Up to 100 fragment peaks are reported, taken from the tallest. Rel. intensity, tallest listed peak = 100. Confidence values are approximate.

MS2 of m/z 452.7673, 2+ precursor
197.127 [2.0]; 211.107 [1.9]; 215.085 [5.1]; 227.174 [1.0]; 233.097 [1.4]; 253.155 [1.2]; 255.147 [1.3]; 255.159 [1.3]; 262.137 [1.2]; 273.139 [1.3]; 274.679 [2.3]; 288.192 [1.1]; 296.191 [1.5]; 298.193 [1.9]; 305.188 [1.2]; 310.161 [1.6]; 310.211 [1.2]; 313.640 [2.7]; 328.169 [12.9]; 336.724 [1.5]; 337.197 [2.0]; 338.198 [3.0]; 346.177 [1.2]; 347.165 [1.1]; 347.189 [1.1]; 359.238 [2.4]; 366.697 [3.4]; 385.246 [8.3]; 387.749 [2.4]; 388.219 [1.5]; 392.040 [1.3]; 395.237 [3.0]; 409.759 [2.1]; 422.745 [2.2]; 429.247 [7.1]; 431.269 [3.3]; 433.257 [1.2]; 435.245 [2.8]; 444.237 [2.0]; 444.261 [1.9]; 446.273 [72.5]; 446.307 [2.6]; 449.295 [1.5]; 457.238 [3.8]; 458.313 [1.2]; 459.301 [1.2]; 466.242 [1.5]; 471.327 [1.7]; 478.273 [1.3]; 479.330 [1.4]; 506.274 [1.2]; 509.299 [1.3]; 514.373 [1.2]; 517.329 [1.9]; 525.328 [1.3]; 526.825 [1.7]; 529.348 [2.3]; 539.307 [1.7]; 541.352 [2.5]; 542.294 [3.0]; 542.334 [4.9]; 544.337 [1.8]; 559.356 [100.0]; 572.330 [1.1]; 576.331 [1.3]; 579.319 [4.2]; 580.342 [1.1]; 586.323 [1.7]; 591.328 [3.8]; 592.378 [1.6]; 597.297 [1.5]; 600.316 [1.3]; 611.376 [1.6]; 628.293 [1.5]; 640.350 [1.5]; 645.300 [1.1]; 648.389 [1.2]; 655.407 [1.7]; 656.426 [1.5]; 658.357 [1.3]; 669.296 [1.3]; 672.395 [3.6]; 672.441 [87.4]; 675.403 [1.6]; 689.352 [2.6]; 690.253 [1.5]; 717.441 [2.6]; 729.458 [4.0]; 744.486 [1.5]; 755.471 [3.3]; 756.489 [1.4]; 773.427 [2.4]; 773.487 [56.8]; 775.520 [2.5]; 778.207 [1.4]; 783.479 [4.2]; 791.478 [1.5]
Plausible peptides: {"MTLISALR": 0.99}
Molecular formula: C39H73N11O11S
Theoretical neutral mass: 903.5212 Da
Observed mass: 903.520 Da
Order not fixed by the main ion series: A6-R8
Peak assignments:
215.085 → b2-H2O
227.174 → internal LI
233.097 → b2
328.169 → b3-H2O
336.724 → y6++
346.177 → b3
359.238 → y3
385.246 → internal LISA
429.247 → y4-NH3
444.261 → precursor-NH3++
446.273 → y4
541.352 → y5-H2O
542.334 → y5-NH3
559.356 → y5
655.407 → y6-NH3
672.441 → y6
755.471 → y7-H2O
773.487 → y7

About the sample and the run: The sample was obtained from Phocaeicola dorei CL02T00C15. The study asks how Bacteroides species change Clostridioides difficile toxin expression in mixed biofilms. Proteomics compares Phocaeicola (Bacteroides) dorei biofilms grown alone with biofilms co-cultured with C. difficile, three biological replicates each. Recorded for this sample: strain: CL02T00C15; medium: SAB+ broth. Proteolysis was carried out with trypsin. Spectra from timsTOF Pro.